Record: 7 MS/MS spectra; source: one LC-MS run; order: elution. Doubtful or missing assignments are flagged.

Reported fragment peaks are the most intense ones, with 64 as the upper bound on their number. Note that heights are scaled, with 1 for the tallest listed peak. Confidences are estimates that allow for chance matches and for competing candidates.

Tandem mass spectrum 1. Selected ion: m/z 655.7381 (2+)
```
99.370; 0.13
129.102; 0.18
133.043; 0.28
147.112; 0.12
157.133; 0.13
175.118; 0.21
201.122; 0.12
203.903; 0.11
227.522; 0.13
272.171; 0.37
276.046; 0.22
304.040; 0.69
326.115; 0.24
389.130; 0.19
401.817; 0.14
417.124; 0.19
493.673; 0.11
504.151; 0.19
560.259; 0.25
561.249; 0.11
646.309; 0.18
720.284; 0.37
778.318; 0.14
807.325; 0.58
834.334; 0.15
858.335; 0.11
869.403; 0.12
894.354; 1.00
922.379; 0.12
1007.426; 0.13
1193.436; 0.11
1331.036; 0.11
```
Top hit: C(pyrocam)C(cam)ISSC(cam)C(cam)QPR - probable
Matched intensity: 66% | Bond coverage: 7 of 9
Fragment annotation: 894.354 y7 | 304.040 b2 | 807.325 y6 | 272.171 y2 | 720.284 y5 | 133.043 imm(C(cam)) | 560.259 y4 | 276.046 a2 | 175.118 y1 | 504.151 b4 | 417.124 b3 | 389.130 a3 | 1007.426 y8 | 201.122 int(IS)

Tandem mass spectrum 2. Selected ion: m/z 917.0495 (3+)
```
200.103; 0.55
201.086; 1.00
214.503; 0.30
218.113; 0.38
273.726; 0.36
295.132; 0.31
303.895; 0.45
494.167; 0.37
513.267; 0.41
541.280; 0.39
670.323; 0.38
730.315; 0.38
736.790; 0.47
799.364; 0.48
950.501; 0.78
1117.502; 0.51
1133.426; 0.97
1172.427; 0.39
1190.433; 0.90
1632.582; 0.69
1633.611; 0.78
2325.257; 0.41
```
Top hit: APGSSLGC(cam)GEGC(cam)GPQGC(cam)PVC(cam)LAEETQA - possible
Fragment annotation: 201.086 y2-NH3 | 1133.426 b12 | 1190.433 b13 | 1632.582 b17 | 200.103 y2-H2O | 1117.502 y10 | 513.267 b6 | 541.280 int(PVC(cam)LA) | 1172.427 b13-H2O | 218.113 y2 | 730.315 b8 | 670.323 int(PVC(cam)LAE)

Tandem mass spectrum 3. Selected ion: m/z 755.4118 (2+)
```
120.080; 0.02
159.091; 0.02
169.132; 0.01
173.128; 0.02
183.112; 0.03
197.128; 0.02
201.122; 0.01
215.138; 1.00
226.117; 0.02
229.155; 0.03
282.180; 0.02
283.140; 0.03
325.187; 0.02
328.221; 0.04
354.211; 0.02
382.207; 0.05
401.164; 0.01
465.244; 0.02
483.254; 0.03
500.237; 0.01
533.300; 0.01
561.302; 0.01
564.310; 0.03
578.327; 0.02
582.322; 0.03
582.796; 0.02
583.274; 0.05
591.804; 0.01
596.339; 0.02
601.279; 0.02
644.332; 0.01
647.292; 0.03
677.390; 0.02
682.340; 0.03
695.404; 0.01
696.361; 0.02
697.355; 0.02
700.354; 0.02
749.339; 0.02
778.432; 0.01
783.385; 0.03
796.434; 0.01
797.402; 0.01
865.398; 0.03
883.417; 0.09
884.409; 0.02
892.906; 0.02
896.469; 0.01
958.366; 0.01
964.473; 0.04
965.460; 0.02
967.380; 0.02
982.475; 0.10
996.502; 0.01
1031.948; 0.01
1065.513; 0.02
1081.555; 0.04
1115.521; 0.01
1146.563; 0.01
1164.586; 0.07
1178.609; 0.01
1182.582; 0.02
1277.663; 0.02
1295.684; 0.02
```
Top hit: GPQVTVDGEVVTLPV - confident
Matched intensity: 74% | Bond coverage: 10 of 14
Fragment annotation: 215.138 y2 | 982.475 b10 | 883.417 b9 | 1164.586 b12-H2O | 382.207 b4 | 964.473 b10-H2O | 1081.555 b11 | 328.221 y3 | 483.254 b5 | 582.322 b6 | 865.398 b9-H2O | 564.310 b6-H2O | 283.140 b3 | 183.112 int(VT-H2O) | 1277.663 b13-H2O | 354.211 a4 | 325.187 int(PQV) | 465.244 b5-H2O | 965.460 b10-NH3 | 697.355 b7 | 1182.582 b12 | 173.128 int(VT-CO) | 226.117 int(PQ) | 1295.684 b13 | 197.128 y2-H2O | 401.164 int(VDGE) | 201.122 int(VT)

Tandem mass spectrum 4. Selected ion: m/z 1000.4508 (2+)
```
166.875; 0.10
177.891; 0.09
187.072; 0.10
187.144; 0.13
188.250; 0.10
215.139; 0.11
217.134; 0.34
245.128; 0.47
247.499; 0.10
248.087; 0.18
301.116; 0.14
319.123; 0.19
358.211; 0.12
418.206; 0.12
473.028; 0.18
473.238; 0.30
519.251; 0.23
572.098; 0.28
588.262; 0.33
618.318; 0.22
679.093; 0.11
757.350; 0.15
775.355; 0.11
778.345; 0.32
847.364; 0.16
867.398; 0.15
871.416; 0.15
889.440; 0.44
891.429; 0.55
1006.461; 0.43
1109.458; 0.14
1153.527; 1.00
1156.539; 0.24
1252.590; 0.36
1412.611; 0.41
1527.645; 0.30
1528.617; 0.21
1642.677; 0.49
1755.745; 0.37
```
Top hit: PFLDDC(cam)VFDLC(cam)VTGGER - confident
Matched intensity: 68% | Bond coverage: 12 of 16
Fragment annotation: 1153.527 y10 | 891.429 y8 | 1642.677 y14 | 245.128 b2 | 1006.461 y9 | 1412.611 y12 | 1755.745 y15 | 1252.590 y11 | 217.134 a2 | 588.262 b5 | 778.345 y7 | 1527.645 y13 | 473.238 b4 | 519.251 y5 | 618.318 y6 | 847.364 b7 | 1109.458 b9 | 418.206 y4 | 358.211 b3 | 187.072 int(GE)

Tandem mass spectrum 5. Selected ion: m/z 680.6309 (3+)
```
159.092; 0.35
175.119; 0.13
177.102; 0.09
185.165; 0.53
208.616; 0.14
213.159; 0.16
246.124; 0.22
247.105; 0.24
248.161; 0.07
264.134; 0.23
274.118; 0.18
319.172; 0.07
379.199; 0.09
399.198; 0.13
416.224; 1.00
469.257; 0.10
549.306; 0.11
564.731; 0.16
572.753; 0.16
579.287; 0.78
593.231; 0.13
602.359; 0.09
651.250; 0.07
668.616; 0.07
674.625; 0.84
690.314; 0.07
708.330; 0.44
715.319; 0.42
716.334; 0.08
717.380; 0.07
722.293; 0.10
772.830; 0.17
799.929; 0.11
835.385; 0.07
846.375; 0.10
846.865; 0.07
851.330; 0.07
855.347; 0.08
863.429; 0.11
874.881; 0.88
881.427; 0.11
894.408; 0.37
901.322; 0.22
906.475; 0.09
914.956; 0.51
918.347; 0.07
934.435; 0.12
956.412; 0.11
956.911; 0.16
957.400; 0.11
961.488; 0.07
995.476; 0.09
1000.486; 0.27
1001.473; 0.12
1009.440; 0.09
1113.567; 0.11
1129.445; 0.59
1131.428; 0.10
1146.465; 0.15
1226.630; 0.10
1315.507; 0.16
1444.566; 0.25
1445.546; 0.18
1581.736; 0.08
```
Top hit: QYGFDGLDLDWEYPGSR with a sodium ion in place of a proton (+21.982 Da) (unlocalised) - probable
Fragment annotation: 416.224 y4 | 874.881 y15++ | 674.625 prec-H2O+++ | 579.287 y5 | 1129.445 b10-NH3 | 708.330 y6 | 715.319 y12++ | 894.408 y7 | 159.092 imm(W) | 1444.566 b12-NH3 | 264.134 a2 | 901.322 b8-NH3 | 274.118 b2-H2O | 772.830 y13++ | 956.911 y16++ iso1 | 1315.507 b11-NH3 | 1146.465 b10 | 208.616 y4++ | 593.231 b5-H2O | 399.198 y4-NH3 | 175.119 y1 | 956.412 y16++ | 846.375 y14++ | 1009.440 y8 | 651.250 b6-NH3 | 918.347 b8 | 319.172 y3 | 690.314 y6-H2O

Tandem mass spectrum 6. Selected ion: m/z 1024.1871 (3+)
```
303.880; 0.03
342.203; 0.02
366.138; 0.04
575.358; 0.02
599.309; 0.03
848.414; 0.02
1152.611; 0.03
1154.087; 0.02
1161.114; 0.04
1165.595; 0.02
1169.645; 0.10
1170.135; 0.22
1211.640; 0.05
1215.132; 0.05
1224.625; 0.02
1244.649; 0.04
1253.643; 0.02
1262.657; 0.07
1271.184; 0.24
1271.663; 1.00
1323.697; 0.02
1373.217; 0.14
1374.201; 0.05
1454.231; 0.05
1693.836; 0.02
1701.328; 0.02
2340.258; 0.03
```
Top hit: QWITEKEAALTNEEVGADLEQVEVLQK - possible
Fragment annotation: 1271.663 b11 | 1262.657 y23-H2O++ | 1454.231 b26-NH3++ | 1152.611 b10-H2O | 1253.643 b11-H2O | 342.203 int(EVL)

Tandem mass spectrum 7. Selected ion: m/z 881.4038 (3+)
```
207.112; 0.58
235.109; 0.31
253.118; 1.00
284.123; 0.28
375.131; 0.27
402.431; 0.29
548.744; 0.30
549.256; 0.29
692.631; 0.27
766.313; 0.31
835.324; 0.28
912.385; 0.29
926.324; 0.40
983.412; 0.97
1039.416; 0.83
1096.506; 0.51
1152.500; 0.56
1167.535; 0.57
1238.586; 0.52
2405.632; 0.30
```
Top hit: DC(cam)VYDLC(cam)LLPGQSGPLC(cam)DALAAYA - probable
Matched intensity: 37% | Bond coverage: 6 of 23
Fragment annotation: 253.118 y2 | 1039.416 b8 | 1152.500 b9 | 926.324 b7 | 766.313 b6 | 375.131 b3

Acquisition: Conditions of this sample: strain: C57BL/6J; material: feces; treatment: 20% casein protein diet. Proteolysis was carried out with trypsin. Instrument: Q Exactive HF (fragmentation by HCD).